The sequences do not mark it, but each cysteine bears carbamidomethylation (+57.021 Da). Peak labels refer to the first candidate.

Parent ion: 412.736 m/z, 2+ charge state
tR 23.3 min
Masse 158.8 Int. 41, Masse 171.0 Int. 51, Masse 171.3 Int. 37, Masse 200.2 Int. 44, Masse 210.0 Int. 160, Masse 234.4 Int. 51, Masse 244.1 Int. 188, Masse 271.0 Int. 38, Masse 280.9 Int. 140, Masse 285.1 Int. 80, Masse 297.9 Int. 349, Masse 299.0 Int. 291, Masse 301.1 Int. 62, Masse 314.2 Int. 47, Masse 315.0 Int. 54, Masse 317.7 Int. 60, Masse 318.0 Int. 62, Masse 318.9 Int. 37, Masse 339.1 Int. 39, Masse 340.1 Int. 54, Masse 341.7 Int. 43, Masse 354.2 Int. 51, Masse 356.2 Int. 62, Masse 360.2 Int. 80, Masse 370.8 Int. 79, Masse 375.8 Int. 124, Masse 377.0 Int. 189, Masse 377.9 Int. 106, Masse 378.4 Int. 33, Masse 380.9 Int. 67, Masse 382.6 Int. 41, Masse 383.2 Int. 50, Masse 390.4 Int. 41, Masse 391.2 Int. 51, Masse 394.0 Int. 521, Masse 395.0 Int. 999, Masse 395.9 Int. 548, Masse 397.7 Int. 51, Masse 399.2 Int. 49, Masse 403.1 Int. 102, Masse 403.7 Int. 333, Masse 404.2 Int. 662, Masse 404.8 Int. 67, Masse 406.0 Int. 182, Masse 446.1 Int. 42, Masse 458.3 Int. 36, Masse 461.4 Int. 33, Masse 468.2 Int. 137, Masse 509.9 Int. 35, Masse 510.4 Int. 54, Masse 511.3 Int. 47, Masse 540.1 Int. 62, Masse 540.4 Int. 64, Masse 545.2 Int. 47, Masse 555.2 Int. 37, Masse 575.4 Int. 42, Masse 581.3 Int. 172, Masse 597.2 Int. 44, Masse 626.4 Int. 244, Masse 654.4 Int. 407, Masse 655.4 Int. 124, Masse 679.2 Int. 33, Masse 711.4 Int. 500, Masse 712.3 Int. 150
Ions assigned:
mz,ion
200.2,a3
210.0,b3-18
244.1,y2
285.1,b4
354.2,a5
404.2,precursor-18^2
510.4,b6
581.3,b7
654.4,y7
655.4,y7 M+1
711.4,y8
712.3,y8 M+1
Best match: IGGGPQAPK - firm
Mods: none | Calculated mass: 823.4552 Da | Share of listed intensity explained: 30% | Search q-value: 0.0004 | Neutral mass: 823.457 Da

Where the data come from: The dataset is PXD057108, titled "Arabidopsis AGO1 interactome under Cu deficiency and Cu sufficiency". Source species: Arabidopsis thaliana. Sample conditions: strain: Col-0; material: seedlings; time: 12 days growth; extract: Strep-Tactin affinity purification of TST-AGO1 complexes. Enzyme used for proteolysis: trypsin. Which instrument and fragmentation? Orbitrap Fusion and CID. Expect fragment mass errors of up to 0.5 m/z.